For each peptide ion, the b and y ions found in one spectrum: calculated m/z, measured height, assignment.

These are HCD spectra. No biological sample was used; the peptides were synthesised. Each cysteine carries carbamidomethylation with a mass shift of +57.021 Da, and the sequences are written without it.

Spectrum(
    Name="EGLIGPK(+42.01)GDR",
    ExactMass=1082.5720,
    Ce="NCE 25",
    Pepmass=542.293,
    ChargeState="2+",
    mz_array=[671.347,300.155,392.719,614.326,784.431,336.177,187.071,413.239,347.167,307.666,449.261,470.261,175.119,477.772],
    intensity_array=[100,28,23,23,19,14,7,7,6,5,4,3,2,1],
    label=["y6","b3","y7^2+","y5","y7","y6^2+","b2","b4","y3","y5^2+","y8^2+","b5","y1","y9^2+"]
)

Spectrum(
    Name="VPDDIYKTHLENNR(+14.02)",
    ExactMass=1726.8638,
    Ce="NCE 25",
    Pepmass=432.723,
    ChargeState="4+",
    mz_array=[543.606,766.379,708.865,594.810,511.255,546.263,651.352,513.278,659.347,398.707,449.230,417.220,472.913,796.406,897.454,434.570],
    intensity_array=[100,20,14,12,6,5,5,4,4,3,3,2,2,2,2,1],
    label=["y13^3+","y12^2+","y11^2+","y9^2+","y12^3+","y4","y10^2+","y8^2+","y5","y6^2+","y7^2+","y3","y11^3+","y6","y7","y10^3+"]
)

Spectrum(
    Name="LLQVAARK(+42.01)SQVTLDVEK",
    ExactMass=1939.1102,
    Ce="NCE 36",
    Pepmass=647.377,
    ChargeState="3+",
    mz_array=[147.113,793.449,276.155,743.915,227.175,375.224,857.478,490.251,704.383,355.234,603.335,783.454,803.451,708.396,914.020,672.878,454.302,1018.542],
    intensity_array=[100,100,85,84,78,78,74,64,61,54,39,39,33,27,18,7,6,6],
    label=["y1","y14^2+","y2","y13^2+","b2","y3","y15^2+","y4","y6","b3","y5","b14^2+","y7","y12^2+","y16^2+","y11^2+","b4","y9"]
)

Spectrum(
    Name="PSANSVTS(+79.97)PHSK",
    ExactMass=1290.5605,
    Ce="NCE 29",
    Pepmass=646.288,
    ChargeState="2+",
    mz_array=[468.257,185.092,736.303,1107.483,1036.446,1194.515,922.403,370.172,835.371,234.145,256.129,457.204,573.235,635.255,556.273,518.727,147.113,529.719],
    intensity_array=[100,61,48,47,46,43,42,41,39,28,28,22,21,20,17,11,10,9],
    label=["y4","b2","y6","y10","y9","y11","y8","b4","y7","y2","b3","b5","b11^2+","y5","b6","y9^2+","y1","b10^2+"]
)

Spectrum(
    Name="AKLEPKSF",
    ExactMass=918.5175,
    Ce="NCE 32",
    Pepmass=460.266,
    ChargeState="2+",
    mz_array=[478.266,200.139,166.086,720.393,424.747,253.118,313.223,381.213,607.309,442.266],
    intensity_array=[100,30,28,26,20,18,12,12,11,8],
    label=["y4","b2","y1","y6","y7^2+","y2","b3","y3","y5","b4"]
)